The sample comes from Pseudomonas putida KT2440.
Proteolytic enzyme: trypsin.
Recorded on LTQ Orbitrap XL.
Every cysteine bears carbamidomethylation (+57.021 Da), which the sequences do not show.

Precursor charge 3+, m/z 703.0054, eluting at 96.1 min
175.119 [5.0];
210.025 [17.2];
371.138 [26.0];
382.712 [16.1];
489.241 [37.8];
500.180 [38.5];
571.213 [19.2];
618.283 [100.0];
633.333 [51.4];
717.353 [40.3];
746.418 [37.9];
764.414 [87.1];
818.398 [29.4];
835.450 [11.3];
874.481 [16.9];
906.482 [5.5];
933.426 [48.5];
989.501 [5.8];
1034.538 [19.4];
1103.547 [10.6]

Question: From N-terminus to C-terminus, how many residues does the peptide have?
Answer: 19 residues.

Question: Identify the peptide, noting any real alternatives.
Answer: IRAYELQDGGADTVEANER [0.99]

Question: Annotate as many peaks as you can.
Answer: [(175.12, "y1"), (489.24, "y4"), (618.28, "y5"), (633.33, "b5"), (717.35, "y6"), (746.42, "b6"), (818.40, "y7"), (874.48, "b7"), (933.43, "y8"), (989.50, "b8"), (1103.55, "b10")]

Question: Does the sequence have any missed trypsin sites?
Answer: The missed-cleavage count is 1, with no cut after R2.